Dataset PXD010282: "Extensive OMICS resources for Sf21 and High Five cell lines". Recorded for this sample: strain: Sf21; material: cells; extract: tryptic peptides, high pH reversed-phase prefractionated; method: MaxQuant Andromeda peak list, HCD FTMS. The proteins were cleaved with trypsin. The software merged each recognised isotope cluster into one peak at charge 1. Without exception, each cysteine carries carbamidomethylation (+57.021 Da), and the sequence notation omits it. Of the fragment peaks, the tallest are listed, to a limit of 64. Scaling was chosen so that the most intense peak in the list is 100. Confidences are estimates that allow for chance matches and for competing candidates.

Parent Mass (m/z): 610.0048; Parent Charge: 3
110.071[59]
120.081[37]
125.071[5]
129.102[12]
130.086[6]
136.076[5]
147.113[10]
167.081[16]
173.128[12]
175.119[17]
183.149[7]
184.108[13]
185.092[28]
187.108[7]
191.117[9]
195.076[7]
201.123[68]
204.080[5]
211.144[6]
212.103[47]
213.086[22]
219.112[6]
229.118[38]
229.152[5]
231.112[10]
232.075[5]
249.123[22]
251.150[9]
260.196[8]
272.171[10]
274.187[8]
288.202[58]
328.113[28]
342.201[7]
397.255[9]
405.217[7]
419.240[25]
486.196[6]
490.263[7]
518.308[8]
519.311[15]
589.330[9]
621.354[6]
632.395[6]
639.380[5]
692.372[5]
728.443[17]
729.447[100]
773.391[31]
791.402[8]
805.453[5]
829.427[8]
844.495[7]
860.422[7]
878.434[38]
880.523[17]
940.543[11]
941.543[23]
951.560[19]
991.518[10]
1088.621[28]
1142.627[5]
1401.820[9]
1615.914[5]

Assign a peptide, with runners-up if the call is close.
DPDVSLLHAGALLEHLK
ID confidence: 99%

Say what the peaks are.
Imm-H = 110.071, b3 = 328.113, y10 = 1088.621, a2 = 185.092, b2 = 213.086, y9 = 951.560, y8 = 880.523, y1-18 = 129.102, y1 = 147.113, y13 = 1401.820, y3 = 397.255, y2 = 260.196, b2-18 = 195.076, y1-17 = 130.086, y15 = 1615.914, y5 = 639.380

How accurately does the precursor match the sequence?
The m/z should be 610.0036 in theory, so the error is +1.9 ppm.

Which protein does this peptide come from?
Protein patched (LOC118276856, A0A9R0DFE5, Spodoptera frugiperda), residues 148 to 164; the same sequence is also encoded elsewhere (other genes: 1).

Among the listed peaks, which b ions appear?
b2 and b3.

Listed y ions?
y1, y2, y3, y5, y8, y9, y10, y13 and y15.